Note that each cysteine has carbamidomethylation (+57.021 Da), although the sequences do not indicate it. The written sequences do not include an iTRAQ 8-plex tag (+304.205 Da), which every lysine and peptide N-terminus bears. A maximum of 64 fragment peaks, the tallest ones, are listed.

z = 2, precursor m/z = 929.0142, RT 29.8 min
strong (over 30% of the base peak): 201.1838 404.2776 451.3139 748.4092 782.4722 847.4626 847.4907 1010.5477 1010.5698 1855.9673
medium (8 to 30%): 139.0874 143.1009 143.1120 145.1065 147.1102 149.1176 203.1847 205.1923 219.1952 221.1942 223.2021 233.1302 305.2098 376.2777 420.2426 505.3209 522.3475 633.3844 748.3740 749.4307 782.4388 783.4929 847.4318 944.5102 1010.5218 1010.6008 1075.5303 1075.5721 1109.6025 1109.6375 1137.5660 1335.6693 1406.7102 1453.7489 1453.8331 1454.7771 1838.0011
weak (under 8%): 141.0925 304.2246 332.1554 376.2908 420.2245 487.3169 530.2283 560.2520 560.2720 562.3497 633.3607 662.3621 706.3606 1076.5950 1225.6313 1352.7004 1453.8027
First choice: VTGADVPMPYAK
ID confidence: 99%
Modified residues: only the fixed ones
Bond coverage: 10 of 11
Source protein: Pyruvate dehydrogenase E1 component subunit beta (PDHB, A0ABI7YSZ8)
Neutral mass: 1856.014 Da
Ions assigned: 451.31 y1; 522.35 y2; 782.47 y4; 1010.57 y6; 1109.64 y7; 1352.70 y10; 1453.75 y11; 404.28 b1; 505.32 b2; 562.35 b3; 633.38 b4; 748.41 b5; 847.49 b6; 944.51 b7; 1075.57 b8; 1335.67 b10; 1406.71 b11; 487.32 b2-H2O; 376.29 a1; 332.16 PYA internal; 560.25 PMPYA internal; 305.21 cleaved tag

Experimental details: Source organism: Felis catus. The sample: time: 7 days post-infection. Cleaved with trypsin. Analysis was carried out on TripleTOF 5600.